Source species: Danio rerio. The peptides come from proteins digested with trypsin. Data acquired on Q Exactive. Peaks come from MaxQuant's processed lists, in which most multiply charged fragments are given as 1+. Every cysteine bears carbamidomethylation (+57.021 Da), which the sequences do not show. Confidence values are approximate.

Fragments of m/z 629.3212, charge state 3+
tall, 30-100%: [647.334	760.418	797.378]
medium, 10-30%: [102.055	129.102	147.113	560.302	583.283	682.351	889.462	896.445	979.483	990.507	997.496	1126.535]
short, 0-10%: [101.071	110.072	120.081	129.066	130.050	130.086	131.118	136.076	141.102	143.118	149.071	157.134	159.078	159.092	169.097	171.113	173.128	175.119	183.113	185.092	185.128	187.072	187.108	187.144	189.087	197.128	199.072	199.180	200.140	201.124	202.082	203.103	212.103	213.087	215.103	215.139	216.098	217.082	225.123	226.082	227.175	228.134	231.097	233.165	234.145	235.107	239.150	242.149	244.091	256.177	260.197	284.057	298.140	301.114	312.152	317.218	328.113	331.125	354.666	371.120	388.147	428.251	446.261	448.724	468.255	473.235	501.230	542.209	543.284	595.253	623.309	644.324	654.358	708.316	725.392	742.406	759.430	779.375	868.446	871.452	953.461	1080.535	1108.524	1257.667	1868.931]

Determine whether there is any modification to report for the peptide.
No, none.

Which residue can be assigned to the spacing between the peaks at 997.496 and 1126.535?
Peak-to-peak difference 129.039; matches glutamate (E), residue mass 129.043.

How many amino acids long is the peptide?
Length: 17 residues.

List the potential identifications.
VRPDDVDVTELSNEGLK
Posterior probability: 0.99
Alternatives: nothing close

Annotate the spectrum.
102.06 -> imm(E), 120.08 -> b2-NH3(2+), 129.10 -> y1-H2O, 130.09 -> y1-NH3, 143.12 -> internal GL-CO, 147.11 -> y1, 159.08 -> internal EG-CO, 171.11 -> internal GL, 173.13 -> internal VT-CO, 183.11 -> internal VT-H2O, 185.09 -> internal PD-CO, 187.07 -> internal EG, 187.11 -> internal DV-CO, 201.12 -> internal VT, 202.08 -> internal SN, 203.10 -> internal TE-CO, 213.09 -> internal PD, 215.10 -> internal DV, 216.10 -> internal NE-CO, 226.08 -> internal NE-H2O, 231.10 -> internal TE, 239.15 -> b2-NH3, 244.09 -> internal NE, 256.18 -> b2, 260.20 -> y2, 301.11 -> internal NEG, 317.22 -> y3, 328.11 -> internal PDD, 331.13 -> internal SNE, 388.15 -> internal SNEG, 428.25 -> y4-H2O, 446.26 -> y4, 448.72 -> b8(2+), 468.26 -> b4, 542.21 -> internal PDDVD, 560.30 -> y5, 583.28 -> b5, 647.33 -> y6, 654.36 -> a6, 682.35 -> b6, 742.41 -> y7-H2O, 760.42 -> y7, 797.38 -> b7, 868.45 -> a8, 871.45 -> y8-H2O, 889.46 -> y8, 896.45 -> b8, 979.48 -> b9-H2O, 990.51 -> y9, 997.50 -> b9, 1108.52 -> b10-H2O, 1126.54 -> b10

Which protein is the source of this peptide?
Thymopoietin a (tmpoa, Q5RGX4), residues 88 to 104.

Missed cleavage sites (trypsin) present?
Zero.